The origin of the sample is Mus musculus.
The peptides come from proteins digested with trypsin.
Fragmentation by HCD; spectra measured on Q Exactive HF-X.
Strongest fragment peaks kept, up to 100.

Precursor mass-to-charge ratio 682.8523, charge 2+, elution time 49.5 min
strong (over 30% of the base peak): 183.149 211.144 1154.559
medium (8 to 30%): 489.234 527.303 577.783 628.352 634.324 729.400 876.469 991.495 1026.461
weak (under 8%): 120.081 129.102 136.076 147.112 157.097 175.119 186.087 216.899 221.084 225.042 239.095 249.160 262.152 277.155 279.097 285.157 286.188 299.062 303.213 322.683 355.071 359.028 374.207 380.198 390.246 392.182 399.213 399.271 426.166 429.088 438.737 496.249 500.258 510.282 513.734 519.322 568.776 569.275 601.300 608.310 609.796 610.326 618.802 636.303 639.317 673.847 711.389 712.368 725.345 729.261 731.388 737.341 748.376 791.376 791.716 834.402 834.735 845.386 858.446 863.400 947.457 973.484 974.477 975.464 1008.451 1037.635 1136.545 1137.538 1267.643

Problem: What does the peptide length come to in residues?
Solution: The peptide is 11 residues long.

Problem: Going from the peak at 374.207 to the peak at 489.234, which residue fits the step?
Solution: The observed gap, 115.027, agrees with the residue mass of aspartate (D), 115.027.

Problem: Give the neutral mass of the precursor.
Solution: 1363.690 Da, which is the difference m/z − 1.00728 multiplied by 2.

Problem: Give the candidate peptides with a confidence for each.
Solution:
1) PIYDFTTHSRK (0.99)

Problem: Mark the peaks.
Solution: {"a2": 183.149, "b2": 211.144, "y9": 1154.559, "y7": 876.469, "y9++": 577.783, "y8": 991.495, "y6": 729.400, "b4": 489.234, "y5": 628.352, "y10++": 634.324, "y4": 527.303, "b3": 374.207, "y3": 390.246, "y10": 1267.643, "y7++": 438.737, "Y immonium": 136.076, "y9-NH3": 1137.538, "precursor-H2O++": 673.847, "y9-H2O": 1136.545, "y1-H2O": 129.102, "y9-NH3++": 569.275, "int(YD)": 279.097, "y8-NH3": 974.477, "y9-H2O++": 568.776, "a5": 608.310, "y8++": 496.249, "y2": 303.213, "F immonium": 120.081, "int(IY-CO)": 249.160, "b5": 636.303, "b10++": 609.796, "y2-NH3": 286.188, "int(IYD)": 392.182, "y6-NH3": 712.368, "b8": 975.464, "y1": 147.112, "a8": 947.457, "int(YDF)": 426.166, "int(IY)": 277.155, "y8-H2O": 973.484, "y6-H2O": 711.389, "y4-NH3": 510.282}